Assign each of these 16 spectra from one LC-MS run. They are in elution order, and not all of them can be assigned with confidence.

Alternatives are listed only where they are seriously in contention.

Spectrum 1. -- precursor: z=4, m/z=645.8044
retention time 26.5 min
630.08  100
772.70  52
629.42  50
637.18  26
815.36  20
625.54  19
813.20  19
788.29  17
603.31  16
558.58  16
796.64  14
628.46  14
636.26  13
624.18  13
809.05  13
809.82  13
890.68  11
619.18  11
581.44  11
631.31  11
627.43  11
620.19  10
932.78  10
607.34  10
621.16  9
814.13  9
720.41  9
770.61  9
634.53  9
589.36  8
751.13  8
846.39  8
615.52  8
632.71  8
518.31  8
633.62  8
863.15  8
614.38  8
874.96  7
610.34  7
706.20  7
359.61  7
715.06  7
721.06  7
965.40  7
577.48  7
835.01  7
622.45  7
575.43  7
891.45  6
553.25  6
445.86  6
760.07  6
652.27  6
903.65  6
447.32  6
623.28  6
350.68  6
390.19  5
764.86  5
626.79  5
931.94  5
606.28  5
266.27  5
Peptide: HQGVMVGM[Oxidation]GQKD[Carbamidomethyl]SYVGDEAQSKR, 0.50; HQGVMVGM[Oxidation]GQK[Carbamidomethyl]DSYVGDEAQSKR, 0.20
Annotation, assuming the first: 266.27 b2, 390.19 y3, 518.31 y4, 553.25 b5, 589.36 y5, 652.27 b6, 770.61 y13++, 772.70 y21+++, 796.64 b14++, 815.36 y7-H2O or y22+++, 863.15 y15++, 890.68 y8, 931.94 b17++

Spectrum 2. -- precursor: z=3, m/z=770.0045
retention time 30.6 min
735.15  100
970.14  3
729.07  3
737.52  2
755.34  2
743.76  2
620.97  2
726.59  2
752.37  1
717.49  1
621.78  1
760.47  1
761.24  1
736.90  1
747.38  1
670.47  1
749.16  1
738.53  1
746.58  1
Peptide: no reliable match

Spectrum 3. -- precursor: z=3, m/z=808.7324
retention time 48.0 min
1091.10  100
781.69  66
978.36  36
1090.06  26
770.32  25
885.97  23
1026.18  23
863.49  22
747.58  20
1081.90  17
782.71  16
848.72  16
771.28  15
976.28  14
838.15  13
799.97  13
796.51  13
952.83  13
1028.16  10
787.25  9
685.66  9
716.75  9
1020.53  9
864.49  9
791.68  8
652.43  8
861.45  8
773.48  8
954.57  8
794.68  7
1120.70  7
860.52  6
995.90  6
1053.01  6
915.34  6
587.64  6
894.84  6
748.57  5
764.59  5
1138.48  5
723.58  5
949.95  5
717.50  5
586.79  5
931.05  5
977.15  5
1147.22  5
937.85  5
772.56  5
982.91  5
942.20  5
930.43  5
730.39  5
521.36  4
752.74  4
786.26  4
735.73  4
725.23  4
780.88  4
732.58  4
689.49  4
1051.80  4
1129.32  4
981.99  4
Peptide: LAADVGKGSSQREFN[Deamidated]GLGDC[Carbamidomethyl]LTK, 0.35
Annotation: 652.43 y18+++, 685.66 y19+++, 747.58 y21+++, 770.32 y13++, 781.69 b15++, 863.49 y8, 864.49 y8 isotope, 894.84 b18++, 952.83 b19++, 978.36 y9, 1120.70 y21++

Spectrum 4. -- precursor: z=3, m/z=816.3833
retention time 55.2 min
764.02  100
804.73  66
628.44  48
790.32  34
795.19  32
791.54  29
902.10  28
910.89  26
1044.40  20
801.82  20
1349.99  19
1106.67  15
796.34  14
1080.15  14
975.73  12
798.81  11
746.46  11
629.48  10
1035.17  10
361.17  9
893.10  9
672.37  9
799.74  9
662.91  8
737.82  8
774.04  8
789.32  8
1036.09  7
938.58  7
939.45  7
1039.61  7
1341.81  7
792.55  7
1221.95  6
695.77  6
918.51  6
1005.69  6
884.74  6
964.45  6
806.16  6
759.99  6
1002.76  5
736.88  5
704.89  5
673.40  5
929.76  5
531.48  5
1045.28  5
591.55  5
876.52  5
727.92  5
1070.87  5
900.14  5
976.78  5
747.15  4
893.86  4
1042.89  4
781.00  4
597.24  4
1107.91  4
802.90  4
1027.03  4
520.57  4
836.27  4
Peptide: K[Carbamidomethyl]DLYANNVMSGGTTM[Oxidation]YPGIADR, 0.30; KD[Carbamidomethyl]LYANNVMSGGTTM[Oxidation]YPGIADR, 0.20; [Carbamidomethyl]-KDLYANNVMSGGTTM[Oxidation]YPGIADR, 0.15
Annotation, assuming the first: 361.17 y3, 531.48 y5, 628.44 y6, 629.48 y6 isotope, 704.89 b13++, 736.88 y14++, 746.46 b14-H2O++, 791.54 y7, 792.55 y7 isotope, 876.52 b7, 910.89 b16++, 938.58 y8, 975.73 b8, 976.78 b8 isotope, 1035.17 b19-H2O++, 1039.61 y9, 1044.40 b19++, 1106.67 b9, 1341.81 y13

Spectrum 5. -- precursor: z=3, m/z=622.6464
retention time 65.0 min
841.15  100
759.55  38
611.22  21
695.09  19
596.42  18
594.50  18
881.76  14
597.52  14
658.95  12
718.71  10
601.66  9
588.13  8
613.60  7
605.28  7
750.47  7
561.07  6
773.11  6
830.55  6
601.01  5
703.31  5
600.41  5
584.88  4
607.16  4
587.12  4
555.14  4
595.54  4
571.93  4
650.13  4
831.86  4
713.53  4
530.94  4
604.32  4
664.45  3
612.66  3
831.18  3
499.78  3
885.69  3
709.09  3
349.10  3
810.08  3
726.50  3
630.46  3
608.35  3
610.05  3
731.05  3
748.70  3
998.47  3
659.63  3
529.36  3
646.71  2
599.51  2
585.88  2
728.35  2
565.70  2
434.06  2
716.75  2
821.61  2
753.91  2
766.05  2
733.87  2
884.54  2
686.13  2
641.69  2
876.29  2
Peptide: NAYEESLDQLETLK[Carbamidomethyl]R, 0.50; NAYEESLDQLE[Carbamidomethyl]TLKR, 0.10
Annotation, assuming the first: 349.10 b3, 607.16 b5, 695.09 y11++, 759.55 y12++, 841.15 y13++

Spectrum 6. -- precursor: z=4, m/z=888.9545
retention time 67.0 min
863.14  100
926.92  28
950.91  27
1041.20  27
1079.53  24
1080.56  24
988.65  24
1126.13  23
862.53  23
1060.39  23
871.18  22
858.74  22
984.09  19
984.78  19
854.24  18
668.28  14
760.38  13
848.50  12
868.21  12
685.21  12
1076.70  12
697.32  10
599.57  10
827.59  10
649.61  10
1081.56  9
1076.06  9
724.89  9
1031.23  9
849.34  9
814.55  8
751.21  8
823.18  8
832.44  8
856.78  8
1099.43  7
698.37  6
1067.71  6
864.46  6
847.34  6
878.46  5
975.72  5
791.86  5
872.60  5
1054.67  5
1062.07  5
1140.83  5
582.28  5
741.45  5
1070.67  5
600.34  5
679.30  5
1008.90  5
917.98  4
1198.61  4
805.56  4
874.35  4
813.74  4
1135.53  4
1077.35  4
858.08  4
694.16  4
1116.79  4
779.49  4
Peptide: no peptide assigned

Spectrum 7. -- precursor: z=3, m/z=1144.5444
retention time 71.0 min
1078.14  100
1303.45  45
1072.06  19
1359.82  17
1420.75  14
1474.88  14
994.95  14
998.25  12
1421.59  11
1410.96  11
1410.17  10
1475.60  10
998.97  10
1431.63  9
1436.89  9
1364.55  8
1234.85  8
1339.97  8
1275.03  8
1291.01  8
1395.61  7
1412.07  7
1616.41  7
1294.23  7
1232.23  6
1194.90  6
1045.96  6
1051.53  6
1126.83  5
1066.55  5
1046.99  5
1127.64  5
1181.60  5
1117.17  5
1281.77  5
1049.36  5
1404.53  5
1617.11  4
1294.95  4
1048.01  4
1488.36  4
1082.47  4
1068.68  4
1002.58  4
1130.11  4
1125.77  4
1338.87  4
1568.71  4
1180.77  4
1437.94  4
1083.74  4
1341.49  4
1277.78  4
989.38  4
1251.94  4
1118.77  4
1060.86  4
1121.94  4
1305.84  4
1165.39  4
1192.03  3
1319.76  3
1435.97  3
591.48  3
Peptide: SLPSVETLGC[Carbamidomethyl]TSVIC[Carbamidomethyl]SD[Carbamidomethyl]KTGTLTTNQMSVC[Carbamidomethyl]K, 0.20; SLPSVETLGC[Carbamidomethyl]TSVIC[Carbamidomethyl]SDK[Carbamidomethyl]TGTLTTNQMSVC[Carbamidomethyl]K, 0.10
Annotation, assuming the first: 1068.68 y9, 1072.06 y29-H2O+++, 1078.14 y29+++, 1181.60 y10, 1303.45 y23++, 1359.82 y24++, 1410.17 y25++, 1474.88 y26++, 1568.71 y14, 1616.41 y29++

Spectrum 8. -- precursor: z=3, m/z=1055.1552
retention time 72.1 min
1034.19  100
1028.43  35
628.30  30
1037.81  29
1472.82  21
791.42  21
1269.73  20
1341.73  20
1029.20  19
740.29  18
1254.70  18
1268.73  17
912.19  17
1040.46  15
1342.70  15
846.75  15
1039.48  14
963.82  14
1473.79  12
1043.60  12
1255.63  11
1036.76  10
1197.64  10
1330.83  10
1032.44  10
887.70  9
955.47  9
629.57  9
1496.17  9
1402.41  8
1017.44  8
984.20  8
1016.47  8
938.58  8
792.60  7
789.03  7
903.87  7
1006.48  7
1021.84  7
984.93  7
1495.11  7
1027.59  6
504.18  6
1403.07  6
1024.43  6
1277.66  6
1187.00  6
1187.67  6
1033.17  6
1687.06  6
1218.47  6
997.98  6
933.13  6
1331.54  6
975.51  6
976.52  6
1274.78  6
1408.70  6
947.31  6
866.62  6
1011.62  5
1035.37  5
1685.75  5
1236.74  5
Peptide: C[Carbamidomethyl]DIDIRKDLYAN[Deamidated]NVMSGGTTM[Oxidation]YPGIADR, 0.30; C[Carbamidomethyl]DIDIRKDLYANN[Deamidated]VMSGGTTM[Oxidation]YPGIADR, 0.05
Annotation, assuming the first: 504.18 b4, 628.30 y6, 740.29 b12++, 791.42 y7, 792.60 y7 isotope, 846.75 b14++, 887.70 y24+++, 912.19 b15++, 938.58 y8, 955.47 b16++, 963.82 y26+++, 984.20 b17++, 1016.47 b8, 1039.48 y9, 1197.64 y11, 1236.74 y12-H2O, 1254.70 y12, 1255.63 y12 isotope, 1268.73 b22++, 1330.83 y24++, 1341.73 y13, 1342.70 y13 isotope, 1402.41 b25++, 1472.82 y14, 1473.79 y14 isotope, 1685.75 y16

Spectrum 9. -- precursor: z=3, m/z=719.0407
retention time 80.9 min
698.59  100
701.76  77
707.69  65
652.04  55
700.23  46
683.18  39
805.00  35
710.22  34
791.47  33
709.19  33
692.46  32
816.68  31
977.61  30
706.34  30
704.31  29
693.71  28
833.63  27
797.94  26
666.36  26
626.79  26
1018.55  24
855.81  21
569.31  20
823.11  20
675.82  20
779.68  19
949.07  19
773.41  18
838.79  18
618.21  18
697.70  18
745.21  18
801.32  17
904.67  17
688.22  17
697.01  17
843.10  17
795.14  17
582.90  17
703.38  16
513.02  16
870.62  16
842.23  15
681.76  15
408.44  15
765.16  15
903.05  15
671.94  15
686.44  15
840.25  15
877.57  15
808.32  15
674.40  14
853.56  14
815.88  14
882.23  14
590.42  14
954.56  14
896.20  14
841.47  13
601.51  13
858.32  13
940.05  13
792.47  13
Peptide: not identified

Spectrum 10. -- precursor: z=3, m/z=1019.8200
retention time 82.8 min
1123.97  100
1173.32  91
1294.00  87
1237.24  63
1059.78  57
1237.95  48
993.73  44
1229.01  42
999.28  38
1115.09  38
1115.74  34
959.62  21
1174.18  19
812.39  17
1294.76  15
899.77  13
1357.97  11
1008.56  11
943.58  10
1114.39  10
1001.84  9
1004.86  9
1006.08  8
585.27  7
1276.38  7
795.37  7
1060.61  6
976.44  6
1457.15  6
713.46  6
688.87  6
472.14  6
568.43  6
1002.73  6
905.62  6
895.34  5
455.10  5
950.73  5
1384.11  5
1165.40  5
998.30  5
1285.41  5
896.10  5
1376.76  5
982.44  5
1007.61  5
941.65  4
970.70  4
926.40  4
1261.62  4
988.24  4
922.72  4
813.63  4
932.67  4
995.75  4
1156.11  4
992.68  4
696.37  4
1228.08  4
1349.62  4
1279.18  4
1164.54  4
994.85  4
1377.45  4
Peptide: N[Deamidated]DLQLQVQAEQDNLADAEERC[Carbamidomethyl]DQLIK, 0.60; NDLQ[Deamidated]LQVQAEQDNLADAEERC[Carbamidomethyl]DQLIK, 0.35
Annotation, assuming the first: 455.10 b4-NH3, 472.14 b4, 585.27 b5, 688.87 y11++, 696.37 b6-NH3, 713.46 b6, 795.37 b7-NH3, 812.39 b7, 895.34 y15++, 899.77 y23-H2O+++ or y23-NH3+++, 932.67 y7, 943.58 y24+++, 959.62 y16++, 999.28 b18++, 1059.78 y18++, 1114.39 y19-H2O++, 1123.97 y19++, 1173.32 y20++, 1237.24 y21++, 1261.62 y10, 1279.18 b22++, 1294.00 y22++, 1357.97 y23++, 1376.76 y11

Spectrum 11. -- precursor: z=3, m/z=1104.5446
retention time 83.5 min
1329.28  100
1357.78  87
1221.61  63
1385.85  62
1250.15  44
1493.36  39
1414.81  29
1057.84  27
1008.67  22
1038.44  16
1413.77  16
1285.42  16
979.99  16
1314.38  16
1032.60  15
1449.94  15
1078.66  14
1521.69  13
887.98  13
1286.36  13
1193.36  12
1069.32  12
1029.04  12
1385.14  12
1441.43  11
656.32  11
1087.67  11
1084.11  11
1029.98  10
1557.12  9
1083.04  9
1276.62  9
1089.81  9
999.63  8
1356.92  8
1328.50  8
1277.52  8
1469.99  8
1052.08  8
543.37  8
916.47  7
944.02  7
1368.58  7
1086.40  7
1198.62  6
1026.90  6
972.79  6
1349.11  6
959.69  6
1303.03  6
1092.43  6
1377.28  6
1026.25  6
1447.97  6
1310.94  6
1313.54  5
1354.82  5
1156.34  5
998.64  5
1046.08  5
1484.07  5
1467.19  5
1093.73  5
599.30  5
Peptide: none found

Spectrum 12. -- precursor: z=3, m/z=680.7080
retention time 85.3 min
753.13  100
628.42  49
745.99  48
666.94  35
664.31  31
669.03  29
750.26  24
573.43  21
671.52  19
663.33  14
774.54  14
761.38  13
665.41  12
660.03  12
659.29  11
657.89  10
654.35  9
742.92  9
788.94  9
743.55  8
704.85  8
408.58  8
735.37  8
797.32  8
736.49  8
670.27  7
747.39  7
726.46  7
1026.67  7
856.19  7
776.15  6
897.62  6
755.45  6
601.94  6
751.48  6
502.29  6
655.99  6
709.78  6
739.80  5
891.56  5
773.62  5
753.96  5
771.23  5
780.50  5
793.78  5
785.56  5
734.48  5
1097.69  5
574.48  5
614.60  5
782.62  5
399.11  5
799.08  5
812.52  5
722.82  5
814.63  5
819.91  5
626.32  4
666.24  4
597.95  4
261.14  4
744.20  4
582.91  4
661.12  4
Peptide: not identified

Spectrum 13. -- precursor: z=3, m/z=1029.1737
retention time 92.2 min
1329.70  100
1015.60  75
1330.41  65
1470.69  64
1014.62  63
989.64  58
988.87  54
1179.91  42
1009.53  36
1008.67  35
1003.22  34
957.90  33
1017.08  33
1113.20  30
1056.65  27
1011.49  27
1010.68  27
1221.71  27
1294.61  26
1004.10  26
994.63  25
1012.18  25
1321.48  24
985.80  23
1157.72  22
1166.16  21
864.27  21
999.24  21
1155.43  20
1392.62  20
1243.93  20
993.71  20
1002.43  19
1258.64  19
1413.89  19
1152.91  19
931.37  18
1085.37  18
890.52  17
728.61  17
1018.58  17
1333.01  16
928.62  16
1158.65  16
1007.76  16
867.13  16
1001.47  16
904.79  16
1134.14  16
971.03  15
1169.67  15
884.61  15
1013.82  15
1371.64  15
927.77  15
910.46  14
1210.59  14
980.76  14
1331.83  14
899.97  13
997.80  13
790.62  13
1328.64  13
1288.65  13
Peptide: [Carbamidomethyl]-SKIVEYLQSYDEITAMTGDGVNDAPALK, 0.25; SK[Carbamidomethyl]IVEYLQSYDEITAMTGDGVNDAPALK, 0.10
Annotation, assuming the first: 864.27 b14++, 884.61 y9, 890.52 b7, 1015.60 b17++, 1018.58 b8, 1056.65 y11, 1155.43 y22++, 1157.72 y12, 1158.65 y12 isotope, 1179.91 b21++, 1288.65 y13, 1329.70 b24++, 1413.89 b26++, 1470.69 b27++

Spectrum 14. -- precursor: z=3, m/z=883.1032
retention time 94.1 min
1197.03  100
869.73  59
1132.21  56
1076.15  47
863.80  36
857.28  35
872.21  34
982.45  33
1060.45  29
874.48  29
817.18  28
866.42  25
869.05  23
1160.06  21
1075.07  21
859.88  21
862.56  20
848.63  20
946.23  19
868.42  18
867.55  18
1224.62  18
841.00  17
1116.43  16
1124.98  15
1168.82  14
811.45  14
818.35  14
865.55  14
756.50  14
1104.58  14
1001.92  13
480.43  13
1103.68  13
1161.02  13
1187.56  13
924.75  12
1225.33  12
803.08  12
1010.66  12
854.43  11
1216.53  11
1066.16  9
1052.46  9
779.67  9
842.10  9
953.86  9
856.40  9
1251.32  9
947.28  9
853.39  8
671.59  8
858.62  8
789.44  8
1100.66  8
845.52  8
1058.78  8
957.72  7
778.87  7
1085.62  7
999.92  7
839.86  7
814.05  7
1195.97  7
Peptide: AKELWD[Carbamidomethyl]TLYQLETDKFEFGEK, 0.50; AKELWDTLYQLE[Carbamidomethyl]TDKFEFGEK, 0.10
Annotation, assuming the first: 480.43 y4, 756.50 y6, 866.42 y7-H2O, 924.75 y15++, 982.45 y8-NH3, 1010.66 y16++, 1100.66 y9, 1103.68 y17++, 1160.06 y18++, 1224.62 y19++, 1251.32 b20++

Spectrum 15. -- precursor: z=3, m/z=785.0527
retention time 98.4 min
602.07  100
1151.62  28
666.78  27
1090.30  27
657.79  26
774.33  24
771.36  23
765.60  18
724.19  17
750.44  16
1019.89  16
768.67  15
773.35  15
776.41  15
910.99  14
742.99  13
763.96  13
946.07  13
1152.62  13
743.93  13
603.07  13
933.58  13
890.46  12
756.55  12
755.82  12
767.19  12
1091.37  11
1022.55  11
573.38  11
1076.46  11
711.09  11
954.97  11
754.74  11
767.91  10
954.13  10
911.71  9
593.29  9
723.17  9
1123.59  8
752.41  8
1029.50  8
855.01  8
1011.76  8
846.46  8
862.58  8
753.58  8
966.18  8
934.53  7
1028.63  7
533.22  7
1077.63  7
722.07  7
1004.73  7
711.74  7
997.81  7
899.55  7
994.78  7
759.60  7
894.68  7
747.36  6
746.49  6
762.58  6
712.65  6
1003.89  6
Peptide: no peptide assigned

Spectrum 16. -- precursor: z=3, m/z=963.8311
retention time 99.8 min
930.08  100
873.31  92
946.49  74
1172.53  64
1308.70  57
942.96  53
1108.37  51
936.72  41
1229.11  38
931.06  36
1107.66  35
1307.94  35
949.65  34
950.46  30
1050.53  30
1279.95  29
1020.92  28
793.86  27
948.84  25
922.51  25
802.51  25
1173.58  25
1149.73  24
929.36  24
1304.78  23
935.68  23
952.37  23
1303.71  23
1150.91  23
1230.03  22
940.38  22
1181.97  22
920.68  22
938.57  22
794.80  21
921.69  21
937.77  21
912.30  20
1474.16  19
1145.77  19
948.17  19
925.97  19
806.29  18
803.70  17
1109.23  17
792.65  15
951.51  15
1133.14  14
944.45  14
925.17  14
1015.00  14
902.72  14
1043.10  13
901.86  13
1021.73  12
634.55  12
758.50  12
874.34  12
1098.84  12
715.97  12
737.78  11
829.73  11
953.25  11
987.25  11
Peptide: M[Oxidation]QGTLEDQIISANPLLEAFGNAK[Carbamidomethyl]TVR, 0.65
Annotation: 802.51 y7, 829.73 y15++, 873.31 y16++, 935.68 b17++, 949.65 y8, 1050.53 y19++, 1107.66 y20++, 1145.77 b10, 1149.73 y10, 1172.53 y21++, 1229.11 y22++, 1303.71 b12, 1304.78 b12 isotope, 1307.94 y24++, 1308.70 b24++

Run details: This one is from Mus musculus. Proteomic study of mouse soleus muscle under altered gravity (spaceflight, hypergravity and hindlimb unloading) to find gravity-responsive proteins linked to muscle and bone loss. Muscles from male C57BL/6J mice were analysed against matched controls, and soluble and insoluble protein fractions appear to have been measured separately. The sample: strain: C57BL/6J; material: soleus muscle; treatment: hindlimb unloading. The proteins had been digested by trypsin. The spectra were recorded on LTQ Orbitrap Elite. MS2 resolution: low (0.5 m/z tolerance).